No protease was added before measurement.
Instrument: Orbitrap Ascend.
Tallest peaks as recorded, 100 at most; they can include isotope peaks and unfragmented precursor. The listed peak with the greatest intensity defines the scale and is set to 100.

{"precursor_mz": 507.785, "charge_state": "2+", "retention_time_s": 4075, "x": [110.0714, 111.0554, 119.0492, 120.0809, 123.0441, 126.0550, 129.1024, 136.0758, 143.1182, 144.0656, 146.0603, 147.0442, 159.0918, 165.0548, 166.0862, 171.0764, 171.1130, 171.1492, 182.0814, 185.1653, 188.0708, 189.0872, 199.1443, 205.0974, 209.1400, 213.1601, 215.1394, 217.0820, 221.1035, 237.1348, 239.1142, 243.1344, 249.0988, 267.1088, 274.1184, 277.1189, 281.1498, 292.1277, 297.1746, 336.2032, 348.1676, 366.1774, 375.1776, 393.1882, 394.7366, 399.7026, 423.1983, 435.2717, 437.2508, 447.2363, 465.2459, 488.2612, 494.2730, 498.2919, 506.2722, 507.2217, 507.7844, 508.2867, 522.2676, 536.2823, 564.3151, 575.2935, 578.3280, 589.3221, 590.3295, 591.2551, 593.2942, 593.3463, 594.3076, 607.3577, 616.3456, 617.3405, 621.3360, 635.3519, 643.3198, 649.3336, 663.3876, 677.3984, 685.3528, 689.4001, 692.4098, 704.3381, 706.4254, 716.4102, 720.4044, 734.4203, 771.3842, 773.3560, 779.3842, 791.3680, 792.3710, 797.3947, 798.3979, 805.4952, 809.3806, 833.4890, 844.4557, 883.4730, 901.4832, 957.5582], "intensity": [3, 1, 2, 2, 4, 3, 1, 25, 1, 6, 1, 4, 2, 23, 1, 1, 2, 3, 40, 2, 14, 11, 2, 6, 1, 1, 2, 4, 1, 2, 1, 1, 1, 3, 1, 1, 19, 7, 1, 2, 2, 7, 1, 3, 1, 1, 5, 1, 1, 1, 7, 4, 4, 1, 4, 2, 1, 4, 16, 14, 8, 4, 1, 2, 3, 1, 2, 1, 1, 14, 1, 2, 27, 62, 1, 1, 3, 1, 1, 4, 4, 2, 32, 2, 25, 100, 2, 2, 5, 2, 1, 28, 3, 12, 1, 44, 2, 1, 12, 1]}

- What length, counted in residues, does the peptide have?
  9 residues long.

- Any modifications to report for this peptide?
  The answer is no.

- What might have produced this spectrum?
  IGVEHVVVY
P(correct): 0.99
Not ruled out: none

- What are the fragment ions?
    734.4203 b7
  635.3519 b6
  833.4890 b8
  182.0814 y1
  706.4254 a7
  136.0758 imm. Y
  281.1498 y2
  607.3577 a6
  536.2823 b5
  805.4952 a8
  901.4832 y8
  366.1774 int VEH
  465.2459 int VEHV
  423.1983 int GVEH
  508.2867 a5
  110.0714 imm. H
  267.1088 int EH
  171.1492 int VV-CO
  171.1130 b2
  844.4557 y7
  336.2032 int HVV
  237.1348 int HV
  617.3405 b6-H2O
  199.1443 int VV
  716.4102 b7-H2O
  348.1676 int VEH-H2O
  143.1182 a2
  435.2717 int HVVV
  209.1400 int HV-CO
  616.3456 y5
  249.0988 int EH-H2O
  883.4730 y8-H2O
  239.1142 int EH-CO
  507.7844 parent²⁺

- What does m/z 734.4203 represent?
  mz=734.4203; ion=b7; description=the first 7 residues (IGVEHVV), charge 1+